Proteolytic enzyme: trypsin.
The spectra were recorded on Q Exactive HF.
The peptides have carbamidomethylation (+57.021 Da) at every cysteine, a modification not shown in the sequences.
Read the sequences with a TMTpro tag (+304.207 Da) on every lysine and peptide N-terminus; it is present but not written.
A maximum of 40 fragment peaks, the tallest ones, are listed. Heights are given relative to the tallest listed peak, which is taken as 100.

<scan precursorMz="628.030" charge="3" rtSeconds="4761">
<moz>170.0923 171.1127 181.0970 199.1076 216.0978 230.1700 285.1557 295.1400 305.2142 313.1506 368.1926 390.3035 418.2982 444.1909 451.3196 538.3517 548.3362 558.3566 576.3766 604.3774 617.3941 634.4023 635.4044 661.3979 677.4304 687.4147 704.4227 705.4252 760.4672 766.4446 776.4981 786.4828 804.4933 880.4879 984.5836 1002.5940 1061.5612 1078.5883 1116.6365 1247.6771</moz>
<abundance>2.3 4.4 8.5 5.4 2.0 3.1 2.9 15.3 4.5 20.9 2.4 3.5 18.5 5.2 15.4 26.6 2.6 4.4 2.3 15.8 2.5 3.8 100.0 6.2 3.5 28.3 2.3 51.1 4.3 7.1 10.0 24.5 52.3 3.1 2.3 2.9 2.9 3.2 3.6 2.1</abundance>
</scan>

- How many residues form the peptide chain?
  Number of residues: 11.

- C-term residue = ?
  Lysine (K).

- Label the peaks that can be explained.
  171.1127 (int. PT-28), 181.0970 (int. PT-18), 199.1076 (int. PT), 216.0978 (int. TN), 295.1400 (int. PTN-18), 305.2142 (cleaved tag), 313.1506 (int. PTN), 390.3035 (a1), 418.2982 (b1), 444.1909 (int. PTNM), 451.3196 (y1), 538.3517 (y2), 576.3766 (a2), 604.3774 (b2), 617.3941 (y3-18), 635.4044 (y3), 677.4304 (a3), 687.4147 (b3-18), 705.4252 (b3), 766.4446 (y4), 776.4981 (a4), 786.4828 (b4-18), 804.4933 (b4), 880.4879 (y5), 984.5836 (b6-18), 1002.5940 (b6), 1061.5612 (y7-17), 1078.5883 (y7), 1116.6365 (b7), 1247.6771 (b8)

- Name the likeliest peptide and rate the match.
  1) LWTVPTNMPSK (secure, 99%)

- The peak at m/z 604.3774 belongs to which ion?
  The ion observed at m/z 604.3774 is b2. It represents the first 2 residues (LW), charge 1+.